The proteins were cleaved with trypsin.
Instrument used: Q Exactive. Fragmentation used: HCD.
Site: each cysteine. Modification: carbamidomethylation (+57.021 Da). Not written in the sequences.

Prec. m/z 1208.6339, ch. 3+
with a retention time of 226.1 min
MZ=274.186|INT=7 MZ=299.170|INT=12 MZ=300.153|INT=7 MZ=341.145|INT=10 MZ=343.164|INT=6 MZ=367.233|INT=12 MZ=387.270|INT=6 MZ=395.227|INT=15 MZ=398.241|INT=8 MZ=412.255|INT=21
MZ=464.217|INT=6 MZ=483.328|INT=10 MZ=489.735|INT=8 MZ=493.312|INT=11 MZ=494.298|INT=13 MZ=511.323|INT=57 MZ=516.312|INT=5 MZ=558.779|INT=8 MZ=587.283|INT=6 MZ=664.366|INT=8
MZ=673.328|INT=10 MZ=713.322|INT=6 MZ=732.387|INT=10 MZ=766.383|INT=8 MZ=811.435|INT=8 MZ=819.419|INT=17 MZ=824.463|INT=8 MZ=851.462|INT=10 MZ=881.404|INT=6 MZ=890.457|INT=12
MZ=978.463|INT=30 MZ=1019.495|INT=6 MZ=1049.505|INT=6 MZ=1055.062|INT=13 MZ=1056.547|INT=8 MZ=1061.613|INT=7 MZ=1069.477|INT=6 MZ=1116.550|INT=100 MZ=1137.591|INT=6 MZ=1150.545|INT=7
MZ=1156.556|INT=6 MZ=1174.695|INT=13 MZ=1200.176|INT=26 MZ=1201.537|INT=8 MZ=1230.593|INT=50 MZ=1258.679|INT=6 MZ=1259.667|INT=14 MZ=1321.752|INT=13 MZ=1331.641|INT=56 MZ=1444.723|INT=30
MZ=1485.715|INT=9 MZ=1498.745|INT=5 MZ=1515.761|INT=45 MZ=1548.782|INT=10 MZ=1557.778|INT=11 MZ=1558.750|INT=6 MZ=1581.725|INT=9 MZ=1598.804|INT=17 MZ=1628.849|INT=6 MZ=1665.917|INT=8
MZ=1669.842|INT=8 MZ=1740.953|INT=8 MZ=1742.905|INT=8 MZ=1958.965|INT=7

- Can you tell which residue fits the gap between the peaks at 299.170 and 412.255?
  The gap is 113.085, which matches leucine or isoleucine (L/I), residue mass 113.084.

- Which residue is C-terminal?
  R, arginine.

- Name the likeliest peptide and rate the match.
  #1 QIGIVPQDPLLFSGTVSENIALTNPEASSEEIVR (prob. 99%)

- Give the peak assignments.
  y2 at 274.186; y3 at 387.270; y4 at 516.312; y6 at 732.387; y7 at 819.419; y8 at 890.457; y9 at 1019.495; y10 at 1116.550; y10^2 at 558.779; y11 at 1230.593; y12 at 1331.641; y13 at 1444.723; y14 at 1515.761; y15 at 1628.849; y18 at 1958.965; b3 at 299.170; b4 at 412.255; b5 at 511.323; b8 at 851.462; b12 at 1321.752; b16 at 1665.917; y14-17 at 1498.745; y29-17^2 at 1548.782; b4-17 at 395.227; b5-18 at 493.312; b5-17 at 494.298; a5 at 483.328; int. PQD at 341.145; int. GIVP at 367.233; int. PQDPLL at 664.366

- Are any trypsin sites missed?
  None.

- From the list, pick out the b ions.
  b3, b4, b5, b8, b12 and b16.